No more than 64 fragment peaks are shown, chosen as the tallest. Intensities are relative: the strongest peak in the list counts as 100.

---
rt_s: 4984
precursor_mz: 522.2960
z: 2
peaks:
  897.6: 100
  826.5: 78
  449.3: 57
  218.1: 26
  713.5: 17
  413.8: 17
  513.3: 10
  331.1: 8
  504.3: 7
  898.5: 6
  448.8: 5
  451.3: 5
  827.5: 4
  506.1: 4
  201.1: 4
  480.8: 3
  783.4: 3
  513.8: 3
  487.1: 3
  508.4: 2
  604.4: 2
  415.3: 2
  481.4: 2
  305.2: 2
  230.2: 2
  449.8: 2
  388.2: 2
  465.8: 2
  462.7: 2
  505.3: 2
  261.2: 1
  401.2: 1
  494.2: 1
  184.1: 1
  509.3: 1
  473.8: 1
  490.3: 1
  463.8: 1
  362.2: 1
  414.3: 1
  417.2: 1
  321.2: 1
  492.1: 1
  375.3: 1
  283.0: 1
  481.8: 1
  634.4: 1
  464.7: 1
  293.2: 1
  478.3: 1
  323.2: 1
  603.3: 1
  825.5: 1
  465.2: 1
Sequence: [TMTpro]-GFGFIAQ
Estimated confidence: firm
Modified residues: a TMTpro tag on the N-terminus; Bond coverage: 3 of 6; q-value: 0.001; Cleavage: one end was not made by the enzyme; Stretches of unproven order: G1-F4
Peaks accounted for: 201.1 (y2-NH3), 218.1 (y2), 331.1 (y3), 481.4 (a2), 513.3 (parent-H2O++), 713.5 (b4), 826.5 (b5), 827.5 (b5 isotope), 897.6 (b6), 898.5 (b6 isotope)

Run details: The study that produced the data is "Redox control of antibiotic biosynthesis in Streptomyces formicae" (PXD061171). The specimen is from Streptomyces formicae. Experimental condition: material: whole-cell biomass; medium: SFM agar; time: 5 days growth. Enzymatic digestion was performed using trypsin. The fragmentation method was CID, and the measurements were made on Orbitrap Eclipse. Low-resolution MS/MS; allow 0.5 m/z on fragment masses.